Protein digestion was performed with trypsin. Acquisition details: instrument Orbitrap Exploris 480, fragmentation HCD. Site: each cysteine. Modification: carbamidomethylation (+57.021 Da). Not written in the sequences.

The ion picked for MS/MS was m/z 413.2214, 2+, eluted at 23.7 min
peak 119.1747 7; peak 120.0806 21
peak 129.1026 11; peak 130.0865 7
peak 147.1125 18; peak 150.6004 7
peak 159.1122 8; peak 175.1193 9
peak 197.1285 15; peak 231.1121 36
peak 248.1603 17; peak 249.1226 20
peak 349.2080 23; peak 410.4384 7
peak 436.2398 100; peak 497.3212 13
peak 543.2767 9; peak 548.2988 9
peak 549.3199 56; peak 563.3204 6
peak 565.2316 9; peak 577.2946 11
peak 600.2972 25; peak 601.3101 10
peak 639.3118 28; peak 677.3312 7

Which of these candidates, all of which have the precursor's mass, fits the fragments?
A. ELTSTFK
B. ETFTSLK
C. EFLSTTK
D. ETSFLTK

It's C: EFLSTTK. Matched b and y ion counts: 1 for A, 1 for B, 5 for C and 2 for D.

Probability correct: 99%
Peak assignments: y4 = 436.2398, y5 = 549.3199, y3 = 349.2080, imm. F = 120.0806, a2 = 249.1226, y1 = 147.1125, y2 = 248.1603, y1-H2O = 129.1026, y1-NH3 = 130.0865